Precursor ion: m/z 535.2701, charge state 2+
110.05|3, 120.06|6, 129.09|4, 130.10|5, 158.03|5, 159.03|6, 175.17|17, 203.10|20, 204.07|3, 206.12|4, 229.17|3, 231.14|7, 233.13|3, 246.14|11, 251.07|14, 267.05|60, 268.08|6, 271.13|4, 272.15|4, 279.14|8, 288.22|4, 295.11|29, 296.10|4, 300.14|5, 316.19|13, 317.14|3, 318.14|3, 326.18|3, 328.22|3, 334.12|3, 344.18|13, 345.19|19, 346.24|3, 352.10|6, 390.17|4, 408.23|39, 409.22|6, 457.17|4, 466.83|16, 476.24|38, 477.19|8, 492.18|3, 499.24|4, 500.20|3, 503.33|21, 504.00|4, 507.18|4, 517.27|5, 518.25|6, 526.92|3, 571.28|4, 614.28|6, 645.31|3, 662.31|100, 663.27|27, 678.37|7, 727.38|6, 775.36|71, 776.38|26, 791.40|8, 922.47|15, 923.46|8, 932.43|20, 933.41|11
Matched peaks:
| m/z | ion |
|---|---|
| 175.17 | y(1) |
| 246.14 | y(2) |
| 345.19 | y(3) |
| 476.24 | y(4) |
| 662.31 | y(5) |
| 775.36 | y(6) |
| 922.47 | y(7) |
| 295.11 | b(2) |
| 408.23 | b(3) |
| 158.03 | y(1)-NH3 |
| 229.17 | y(2)-NH3 |
| 328.22 | y(3)-NH3 |
| 645.31 | y(5)-NH3 |
| 390.17 | b(3)-H2O |
| 267.05 | a(2) |
| 159.03 | immonium W |
| 409.22 | b(3) isotope |
| 477.19 | y(4) isotope |
| 663.27 | y(5) isotope |
| 776.38 | y(6) isotope |
| 923.46 | y(7) isotope |
Proposed sequence: M[Oxidation]FLWMVAR
Assignment confidence: almost certain, 99%
Formula: C50H76N12O10S2
Intensity explained: 63%
Backbone bonds with an ion: 7 of 7
Protein's organism: Homo sapiens
Precursor neutral mass: 1068.526 Da

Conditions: The sample material stems from Homo sapiens. Cryosections lysed in SDS buffer with sonication, reduced (TCEP), alkylated (IAA), S-Trap trypsin digestion; nano-LC C18 120 min gradient, DIA acquisition on Orbitrap with iRT standards; MaxQuant library-based LFQ. Sample details: material: skeletal muscle biopsy; clinical group: healthy (no neuromuscular disorder); extract: whole tissue protein lysate, tryptic digest. Cleaved with trypsin. The spectra come from Orbitrap Fusion Lumos, and fragmentation was by HCD. Fragments were measured at unit resolution, so match them within 0.5 m/z.